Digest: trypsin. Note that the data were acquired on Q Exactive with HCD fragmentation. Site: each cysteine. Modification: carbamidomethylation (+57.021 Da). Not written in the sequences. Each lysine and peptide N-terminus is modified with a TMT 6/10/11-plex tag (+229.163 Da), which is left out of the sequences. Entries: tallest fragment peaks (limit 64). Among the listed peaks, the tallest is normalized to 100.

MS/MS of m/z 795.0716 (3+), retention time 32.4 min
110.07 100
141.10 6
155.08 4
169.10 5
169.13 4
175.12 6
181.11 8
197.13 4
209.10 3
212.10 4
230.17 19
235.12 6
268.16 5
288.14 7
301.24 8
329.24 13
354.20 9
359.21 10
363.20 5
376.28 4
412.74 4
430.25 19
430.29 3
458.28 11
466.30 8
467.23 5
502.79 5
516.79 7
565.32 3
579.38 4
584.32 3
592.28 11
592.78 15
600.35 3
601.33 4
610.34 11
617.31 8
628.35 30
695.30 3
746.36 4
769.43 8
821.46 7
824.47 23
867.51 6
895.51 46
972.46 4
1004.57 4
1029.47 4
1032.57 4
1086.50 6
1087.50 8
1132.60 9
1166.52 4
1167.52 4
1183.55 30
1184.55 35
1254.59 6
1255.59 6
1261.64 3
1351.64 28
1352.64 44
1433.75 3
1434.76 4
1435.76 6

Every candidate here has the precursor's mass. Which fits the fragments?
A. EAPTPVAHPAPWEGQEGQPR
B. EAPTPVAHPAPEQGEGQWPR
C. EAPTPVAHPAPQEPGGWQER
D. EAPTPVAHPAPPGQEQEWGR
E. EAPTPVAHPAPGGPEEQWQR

Option E: EAPTPVAHPAPGGPEEQWQR. Series b and y, matched ions: 14 for A, 14 for B, 14 for C, 14 for D and 18 for E.

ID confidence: near certain, 99%
Ions assigned:
ion	m/z
y1	175.12
y4	617.31
y5	746.36
y7	972.46
y8	1029.47
y9	1086.50
y10	1183.55
y10++	592.28
y11	1254.59
y12	1351.64
b1	359.21
b2	430.25
b4	628.35
b6	824.47
b7	895.51
b8	1032.57
b8++	516.79
b9++	565.32
y10-NH3	1166.52
b4-H2O	610.34
a4	600.35
a7	867.51
a8	1004.57
internal AP-CO	141.10
internal PG	155.08
internal AP	169.10
internal PV-CO	169.13
internal AH-CO	181.11
internal PV	197.13
internal AH	209.10
internal PGG	212.10
internal HP	235.12
internal PVA	268.16
immonium H	110.07
tag ion	230.17
y10++ 13C	592.78
y9 13C	1087.50
y10-NH3 13C	1167.52
y10 13C	1184.55
y11 13C	1255.59
y12 13C	1352.64